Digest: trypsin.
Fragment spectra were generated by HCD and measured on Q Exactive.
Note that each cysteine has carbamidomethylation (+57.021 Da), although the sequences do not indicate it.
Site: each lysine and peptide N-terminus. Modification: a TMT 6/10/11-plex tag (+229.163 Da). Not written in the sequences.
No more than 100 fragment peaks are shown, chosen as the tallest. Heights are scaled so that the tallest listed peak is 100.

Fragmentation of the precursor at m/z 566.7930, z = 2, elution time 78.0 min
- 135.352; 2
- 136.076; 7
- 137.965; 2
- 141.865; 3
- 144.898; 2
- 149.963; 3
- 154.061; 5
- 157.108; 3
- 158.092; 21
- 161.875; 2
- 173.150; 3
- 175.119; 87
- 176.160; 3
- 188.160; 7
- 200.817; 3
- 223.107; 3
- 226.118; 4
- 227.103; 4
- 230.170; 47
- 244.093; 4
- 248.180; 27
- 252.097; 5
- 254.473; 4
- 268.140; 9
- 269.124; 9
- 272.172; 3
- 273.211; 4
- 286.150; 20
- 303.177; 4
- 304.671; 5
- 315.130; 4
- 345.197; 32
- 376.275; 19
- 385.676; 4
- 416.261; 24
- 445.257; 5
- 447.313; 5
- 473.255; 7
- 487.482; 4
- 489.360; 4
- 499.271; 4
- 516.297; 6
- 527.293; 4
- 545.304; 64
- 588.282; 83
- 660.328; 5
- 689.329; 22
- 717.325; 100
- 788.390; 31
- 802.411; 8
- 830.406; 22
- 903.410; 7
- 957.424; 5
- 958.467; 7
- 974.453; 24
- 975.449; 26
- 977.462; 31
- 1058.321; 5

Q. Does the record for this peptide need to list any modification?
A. The answer is no.

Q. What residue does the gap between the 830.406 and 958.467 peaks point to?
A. The match is glutamine (Q): gap 128.061, residue mass 128.059.

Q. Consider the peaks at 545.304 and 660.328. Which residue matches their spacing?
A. The distance between the peaks is 115.024, which fits the residue mass of aspartate (D), 115.027.

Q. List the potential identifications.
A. DGADEIQR
Estimated probability: 0.99

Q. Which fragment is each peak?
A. [(175.119, "y1"), (303.177, "y2"), (416.261, "y3"), (545.304, "y4"), (660.328, "y5"), (788.390, "y7"), (345.197, "b1"), (473.255, "b3"), (588.282, "b4"), (717.325, "b5"), (830.406, "b6"), (958.467, "b7"), (157.108, "y1-H2O"), (158.092, "y1-NH3"), (286.150, "y2-NH3"), (527.293, "y4-H2O"), (445.257, "a3"), (689.329, "a5"), (802.411, "a6"), (244.093, "internal GAD"), (230.170, "cleaved tag")]

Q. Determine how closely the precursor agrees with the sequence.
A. Error in ppm: -0.8 (calculated m/z 566.7934).

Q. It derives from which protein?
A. Nucleoredoxin-like protein 1 (NXNL1, Q96CM4), residues 136 to 143.

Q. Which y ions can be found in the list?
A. y1, y2, y3, y4, y5 and y7.

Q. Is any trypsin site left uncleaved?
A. None present.